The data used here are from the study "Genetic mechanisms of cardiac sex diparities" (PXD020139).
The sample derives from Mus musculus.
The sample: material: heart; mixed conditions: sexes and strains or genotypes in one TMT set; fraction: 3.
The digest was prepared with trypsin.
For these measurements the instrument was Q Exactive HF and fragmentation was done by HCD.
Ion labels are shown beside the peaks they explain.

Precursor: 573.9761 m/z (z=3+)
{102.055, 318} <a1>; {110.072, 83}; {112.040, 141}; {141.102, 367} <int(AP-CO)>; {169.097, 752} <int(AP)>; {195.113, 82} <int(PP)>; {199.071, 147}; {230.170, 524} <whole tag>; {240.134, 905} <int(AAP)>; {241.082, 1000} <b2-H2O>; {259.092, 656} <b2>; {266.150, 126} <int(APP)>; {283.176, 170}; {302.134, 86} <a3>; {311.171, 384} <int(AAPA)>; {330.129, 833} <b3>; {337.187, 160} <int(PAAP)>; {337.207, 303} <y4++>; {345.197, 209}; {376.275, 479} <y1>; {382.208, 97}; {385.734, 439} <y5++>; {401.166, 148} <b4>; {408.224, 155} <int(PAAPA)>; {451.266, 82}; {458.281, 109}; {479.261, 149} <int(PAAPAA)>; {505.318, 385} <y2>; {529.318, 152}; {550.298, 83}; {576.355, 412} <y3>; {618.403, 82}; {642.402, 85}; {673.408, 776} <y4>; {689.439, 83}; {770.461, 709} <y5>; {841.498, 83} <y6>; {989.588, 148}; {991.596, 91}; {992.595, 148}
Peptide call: (ac)-SEAAPAAPAAAPPAEK(tmt)
P(correct): 0.99
Could also be: nothing close
Calculated monoisotopic mass: 1718.9042 Da
Matched intensity: 84%
Bond coverage: 9 of 15
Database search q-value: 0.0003
Protein match: Histone H1.2 (H1-2, P15864)
Location: 2-17
Protein's organism: Mus musculus
Neutral mass: 1718.906 Da
Residues the ladder does not order: S1-E2, P5-A10